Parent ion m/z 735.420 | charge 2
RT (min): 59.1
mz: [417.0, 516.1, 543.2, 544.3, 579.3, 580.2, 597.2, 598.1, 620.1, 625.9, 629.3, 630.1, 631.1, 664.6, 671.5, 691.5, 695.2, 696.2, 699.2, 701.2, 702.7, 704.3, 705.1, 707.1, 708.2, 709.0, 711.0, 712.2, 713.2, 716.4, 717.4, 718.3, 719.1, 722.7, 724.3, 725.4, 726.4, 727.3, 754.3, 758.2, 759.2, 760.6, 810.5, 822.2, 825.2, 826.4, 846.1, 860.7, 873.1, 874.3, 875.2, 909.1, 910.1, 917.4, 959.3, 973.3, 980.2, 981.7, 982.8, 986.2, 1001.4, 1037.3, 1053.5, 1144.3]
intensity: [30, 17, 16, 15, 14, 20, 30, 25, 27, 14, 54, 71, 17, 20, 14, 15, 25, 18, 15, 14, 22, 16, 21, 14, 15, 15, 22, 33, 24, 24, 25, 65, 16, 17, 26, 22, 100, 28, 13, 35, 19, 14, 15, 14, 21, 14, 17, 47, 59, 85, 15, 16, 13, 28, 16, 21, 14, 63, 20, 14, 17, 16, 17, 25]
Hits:
1) VLIGTLDGANVEIR [0.70]
2) VIIGTLDGANVEIR [0.30]
Labelled peaks for the first candidate: 726.4 is p-H2O²⁺; 630.1 is y5; 873.1 is y8; 629.3 is y12²⁺; 758.2 is y7; 712.2 is b7; 597.2 is b6; 417.0 is y3; 1144.3 is y11; 759.2 is y7 isotope; 516.1 is y4; 631.1 is y5 isotope; 1053.5 is b11; 986.2 is y9; 701.2 is y6

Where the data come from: The proteins underwent trypsin digestion. The data were collected using CID fragmentation. Fragment m/z values are accurate only to about 0.5.